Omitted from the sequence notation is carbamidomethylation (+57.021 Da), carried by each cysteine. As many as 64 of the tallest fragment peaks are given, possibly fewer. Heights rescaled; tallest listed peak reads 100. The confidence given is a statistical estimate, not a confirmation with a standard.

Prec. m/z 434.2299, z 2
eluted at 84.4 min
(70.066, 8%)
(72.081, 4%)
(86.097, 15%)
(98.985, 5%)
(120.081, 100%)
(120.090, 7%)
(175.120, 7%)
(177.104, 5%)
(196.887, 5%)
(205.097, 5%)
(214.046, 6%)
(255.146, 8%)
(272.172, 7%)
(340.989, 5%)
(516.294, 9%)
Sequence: FGFPFPR
Match confidence: 99%
PTMs: none; Calculated mass: 866.4439 Da; Mass error: +1.5 ppm; Cleavages seen: 4 of 6; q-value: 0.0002; Observed mass: 866.445 Da
Ions assigned: 70.07 is immonium P, 120.08 is immonium F, 175.12 is y1, 177.10 is a2, 205.10 is b2, 255.15 is y2-NH3, 272.17 is y2, 516.29 is y4

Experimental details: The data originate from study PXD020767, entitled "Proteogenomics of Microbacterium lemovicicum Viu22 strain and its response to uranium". Species of origin: Microbacterium sp. LEw-1055. Protein cleavage by trypsin. Recorded on Q Exactive HF.